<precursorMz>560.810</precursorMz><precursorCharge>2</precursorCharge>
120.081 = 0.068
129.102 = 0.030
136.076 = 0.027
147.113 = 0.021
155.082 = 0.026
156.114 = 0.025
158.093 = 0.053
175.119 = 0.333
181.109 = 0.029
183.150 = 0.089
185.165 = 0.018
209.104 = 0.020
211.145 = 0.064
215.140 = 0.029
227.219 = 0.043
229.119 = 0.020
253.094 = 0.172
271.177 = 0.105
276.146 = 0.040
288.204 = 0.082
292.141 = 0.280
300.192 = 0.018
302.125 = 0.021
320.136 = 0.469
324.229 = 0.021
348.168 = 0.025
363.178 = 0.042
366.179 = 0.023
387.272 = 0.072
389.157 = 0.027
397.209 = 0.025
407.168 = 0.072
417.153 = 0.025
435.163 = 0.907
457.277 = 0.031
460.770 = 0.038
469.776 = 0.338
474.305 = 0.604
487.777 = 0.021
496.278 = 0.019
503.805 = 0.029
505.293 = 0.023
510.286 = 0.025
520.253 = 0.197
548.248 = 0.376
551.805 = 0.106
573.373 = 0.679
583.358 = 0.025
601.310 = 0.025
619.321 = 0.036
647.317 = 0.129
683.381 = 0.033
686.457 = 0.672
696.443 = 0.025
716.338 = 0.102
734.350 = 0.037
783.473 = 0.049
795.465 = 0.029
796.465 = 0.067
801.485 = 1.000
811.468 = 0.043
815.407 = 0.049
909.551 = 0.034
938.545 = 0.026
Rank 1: (pyro)-QAHDLVSVLR (99%)
Modifications: cyclisation to pyroglutamate on the N-terminus; Calculated mass: 1119.6037 Da; Matched intensity: 88%; Bond coverage: 9 of 9; Protein match: RNA helicase (ddx5, F1Q5L6); Species: Danio rerio; Neutral mass: 1119.605 Da
Marked peaks: 801.485: y7; 435.163: b4; 573.373: y5; 686.457: y6; 474.305: y4; 320.136: b3; 548.248: b5; 469.776: y8²⁺; 175.119: y1; 292.141: a3; 520.253: a5; 253.094: internal HD; 647.317: b6; 551.805: precursor-H2O²⁺; 271.177: y2-NH3; 716.338: b7-H2O; 288.204: y2; 387.272: y3; 407.168: a4; 158.093: y1-NH3; 783.473: y7-H2O; 815.407: b8-H2O; 460.770: y8-H2O²⁺; 734.350: b7; 619.321: a6; 457.277: y4-NH3; 181.109: internal AH-CO; 155.082: a2; 938.545: y8; 417.153: b4-H2O; 366.179: internal HDL; 505.293: y9²⁺; 302.125: b3-H2O; 229.119: internal DL; 209.104: internal AH; 300.192: internal LVS

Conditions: Taxon: Danio rerio. Enzyme: trypsin. Fragmentation method: HCD.